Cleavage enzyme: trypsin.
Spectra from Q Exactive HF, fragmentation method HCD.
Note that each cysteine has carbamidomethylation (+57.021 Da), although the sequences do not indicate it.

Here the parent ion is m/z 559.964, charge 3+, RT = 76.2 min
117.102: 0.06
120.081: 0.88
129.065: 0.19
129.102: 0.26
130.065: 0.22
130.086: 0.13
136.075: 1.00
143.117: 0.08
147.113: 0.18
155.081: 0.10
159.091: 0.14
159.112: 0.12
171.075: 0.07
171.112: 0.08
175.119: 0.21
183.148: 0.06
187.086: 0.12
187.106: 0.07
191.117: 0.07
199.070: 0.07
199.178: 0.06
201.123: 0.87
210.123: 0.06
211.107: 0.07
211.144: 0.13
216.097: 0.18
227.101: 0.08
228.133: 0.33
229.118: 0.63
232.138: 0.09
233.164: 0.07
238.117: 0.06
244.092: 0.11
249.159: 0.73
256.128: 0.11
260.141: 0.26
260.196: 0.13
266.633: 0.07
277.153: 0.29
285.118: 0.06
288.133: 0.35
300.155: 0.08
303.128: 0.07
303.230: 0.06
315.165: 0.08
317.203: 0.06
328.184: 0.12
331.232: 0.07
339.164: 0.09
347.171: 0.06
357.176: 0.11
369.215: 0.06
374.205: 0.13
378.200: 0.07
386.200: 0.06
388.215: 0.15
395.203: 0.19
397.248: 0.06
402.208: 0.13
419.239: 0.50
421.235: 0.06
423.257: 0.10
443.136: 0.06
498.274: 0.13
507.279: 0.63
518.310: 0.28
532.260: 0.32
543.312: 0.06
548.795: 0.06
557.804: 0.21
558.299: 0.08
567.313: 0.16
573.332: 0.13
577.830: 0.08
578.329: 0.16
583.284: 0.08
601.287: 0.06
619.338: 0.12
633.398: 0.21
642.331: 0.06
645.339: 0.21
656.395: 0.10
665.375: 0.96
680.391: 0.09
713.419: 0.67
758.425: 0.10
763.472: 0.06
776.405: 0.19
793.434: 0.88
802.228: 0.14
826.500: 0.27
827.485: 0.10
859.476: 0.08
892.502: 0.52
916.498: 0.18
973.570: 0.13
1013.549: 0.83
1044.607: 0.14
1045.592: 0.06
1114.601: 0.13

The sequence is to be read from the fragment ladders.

The precursor m/z of 559.964 at charge 3+ translates to a neutral mass of 1676.870 Da.

y ladder, starting at 19.018 for water plus a proton, read from the C-terminus:
y1 175.119: +156.101 = R
y2 232.138: +57.019 = G
y3 395.203: +163.065 = Y
y4 532.260: +137.057 = H
y5 645.339: +113.079 = L/I
y6 758.425: +113.086 = L/I
y7 859.476: +101.051 = T
y8 916.498: +57.022 = G
y9 1013.549: +97.051 = P
y10 1114.601: +101.052 = T
Final y -> MH+: 563.28 = an open gap

b series from the N-terminal end, starting value H+ (1.007):
b2 277.153: +276.146 = a gap that fits L/I + Y (order open)
b3 378.200: +101.047 = T

From b 378.200, y 1114.601 and the neutral mass: 186.08 = W

These singly charged ions give only part of the sequence: <gap 276.146>TWTPGTLLHYGR. Leu and Ile weigh the same, so both are written L.

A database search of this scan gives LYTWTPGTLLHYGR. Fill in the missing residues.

The gap of 276.146 is LY, calculated 276.147.
Peptide mass: 1676.867 Da (calculated).

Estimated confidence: 99%
Peak annotations:
136.075  immonium Y
1013.549  y9
249.159  a2
507.279  y9++
532.260  y4
277.153  b2
645.339  y5
175.119  y1
557.804  y10++
395.203  y3
916.498  y8
159.091  immonium W
1114.601  y10
498.274  y9-H2O++
256.128  int. TPG
357.176  int. TPGT
758.425  y6
232.138  y2
859.476  y7
378.200  b3
266.633  y4++
421.235  y7-H2O++
369.215  int. PGTL
548.795  y10-H2O++
238.117  int. TPG-H2O
642.331  b11++